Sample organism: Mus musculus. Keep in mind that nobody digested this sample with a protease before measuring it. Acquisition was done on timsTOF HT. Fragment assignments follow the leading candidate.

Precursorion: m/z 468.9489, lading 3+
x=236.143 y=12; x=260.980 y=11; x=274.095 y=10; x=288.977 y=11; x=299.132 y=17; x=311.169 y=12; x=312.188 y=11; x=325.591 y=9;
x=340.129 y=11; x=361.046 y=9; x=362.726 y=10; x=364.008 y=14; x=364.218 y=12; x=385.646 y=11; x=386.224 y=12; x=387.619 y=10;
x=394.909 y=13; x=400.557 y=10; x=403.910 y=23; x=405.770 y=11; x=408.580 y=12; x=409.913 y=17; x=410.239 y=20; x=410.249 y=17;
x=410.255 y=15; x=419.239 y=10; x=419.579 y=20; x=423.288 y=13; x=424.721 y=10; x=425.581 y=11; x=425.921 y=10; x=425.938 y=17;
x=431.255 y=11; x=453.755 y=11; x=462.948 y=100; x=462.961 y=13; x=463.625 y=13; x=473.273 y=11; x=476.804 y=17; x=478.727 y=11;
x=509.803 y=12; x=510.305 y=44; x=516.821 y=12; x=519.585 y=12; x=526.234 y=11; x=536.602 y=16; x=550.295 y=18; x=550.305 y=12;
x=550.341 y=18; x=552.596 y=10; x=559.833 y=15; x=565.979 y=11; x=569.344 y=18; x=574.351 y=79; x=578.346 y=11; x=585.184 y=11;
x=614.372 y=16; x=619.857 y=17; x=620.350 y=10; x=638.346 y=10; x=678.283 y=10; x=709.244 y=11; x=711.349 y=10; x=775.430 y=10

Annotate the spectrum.
- 362.73: b6-H2O++
- 410.25: y7++
- 425.94: y11+++
- 453.76: y8++
- 462.95: prec-H2O+++
- 476.80: b8++
- 510.31: y9++
- 516.82: b9-NH3++
- 550.30: y5+
- 559.83: b10-H2O++
- 574.35: y10++

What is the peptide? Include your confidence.
* EKKLSRLPPSHL (confident, 99%)